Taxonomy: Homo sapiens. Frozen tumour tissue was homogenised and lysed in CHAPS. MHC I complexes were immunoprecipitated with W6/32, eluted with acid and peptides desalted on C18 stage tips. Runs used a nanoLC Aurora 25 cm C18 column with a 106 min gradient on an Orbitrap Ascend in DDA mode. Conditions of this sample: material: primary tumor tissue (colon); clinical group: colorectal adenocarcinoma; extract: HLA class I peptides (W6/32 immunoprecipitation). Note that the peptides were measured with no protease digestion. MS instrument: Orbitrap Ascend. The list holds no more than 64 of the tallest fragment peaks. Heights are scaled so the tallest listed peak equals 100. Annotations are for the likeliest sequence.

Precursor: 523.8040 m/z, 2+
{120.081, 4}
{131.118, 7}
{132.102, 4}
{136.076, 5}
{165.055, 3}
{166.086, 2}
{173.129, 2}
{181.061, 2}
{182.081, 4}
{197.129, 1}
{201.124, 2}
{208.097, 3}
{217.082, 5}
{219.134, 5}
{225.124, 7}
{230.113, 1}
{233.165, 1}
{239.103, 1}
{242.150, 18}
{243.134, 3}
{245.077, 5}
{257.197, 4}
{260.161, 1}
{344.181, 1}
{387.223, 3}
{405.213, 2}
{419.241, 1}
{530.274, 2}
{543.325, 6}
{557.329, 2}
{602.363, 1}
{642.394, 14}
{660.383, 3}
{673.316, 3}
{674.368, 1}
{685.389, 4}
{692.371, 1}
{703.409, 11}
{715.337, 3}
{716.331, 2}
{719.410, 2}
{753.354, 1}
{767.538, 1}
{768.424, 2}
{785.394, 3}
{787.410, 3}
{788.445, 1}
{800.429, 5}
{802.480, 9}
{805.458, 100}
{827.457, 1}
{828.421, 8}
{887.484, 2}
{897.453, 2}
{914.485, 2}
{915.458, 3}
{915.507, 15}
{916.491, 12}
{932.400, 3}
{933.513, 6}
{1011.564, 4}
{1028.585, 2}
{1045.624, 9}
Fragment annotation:
y1 +L: 132.102
y4 +PSA: 387.223
y5 +R: 543.325
y6 +V: 642.394
y7 +Y: 805.458
y8 +Q: 933.513
b2 +LQ: 242.150
b3 +Y: 405.213
b5 +VR: 660.383
b8 +PSA: 915.507
y8-NH3: 916.491
b2-NH3: 225.124
internal YVR: 419.241
Y immonium: 136.076
Peptide candidates:
- LQYVRPSAL - 98%
Molecular formula: C48H79N13O13; Theoretical neutral mass: 1045.5920 Da; Matched intensity: 57%; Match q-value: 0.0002; From protein: Dual oxidase maturation factor 2 (DUOXA2, Q1HG44); Species: Homo sapiens